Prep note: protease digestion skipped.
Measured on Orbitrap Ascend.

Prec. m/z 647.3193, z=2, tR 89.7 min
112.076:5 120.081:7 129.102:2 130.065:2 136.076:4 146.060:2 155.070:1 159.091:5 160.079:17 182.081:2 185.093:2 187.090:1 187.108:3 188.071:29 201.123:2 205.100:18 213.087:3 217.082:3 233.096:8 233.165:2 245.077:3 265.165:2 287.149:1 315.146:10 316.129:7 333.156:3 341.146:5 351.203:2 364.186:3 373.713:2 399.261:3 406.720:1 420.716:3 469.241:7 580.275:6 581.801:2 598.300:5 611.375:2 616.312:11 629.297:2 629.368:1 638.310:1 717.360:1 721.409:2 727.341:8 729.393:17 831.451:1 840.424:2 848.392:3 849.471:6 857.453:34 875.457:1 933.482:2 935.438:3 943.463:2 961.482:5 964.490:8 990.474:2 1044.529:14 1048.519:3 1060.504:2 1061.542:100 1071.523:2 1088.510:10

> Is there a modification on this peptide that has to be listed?
Modifications to report: none.

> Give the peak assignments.
205.100	y1 +W
333.156	y2 +Q
721.409	y5 +KFI
849.471	y6 +Q
964.490	y7 +D
1061.542	y8 +P
581.801	y9(2+) +T
233.096	b2 +MT
848.392	b7
961.482	b8 +I
315.146	y2-H2O
316.129	y2-NH3
1044.529	y8-NH3
943.463	b8-H2O
1071.523	b9-H2O
933.482	a8
638.310	p-H2O(2+)
185.093	PD-CO internal
213.087	PD internal
341.146	PDQ internal
469.241	PDQK internal
616.312	PDQKF internal
729.393	PDQKFI internal
120.081	immonium F
159.091	immonium W

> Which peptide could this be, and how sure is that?
MTPDQKFIQW
Assignment confidence: secure

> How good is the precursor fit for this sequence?
The calculated m/z is 647.3184, so the error is +1.3 ppm.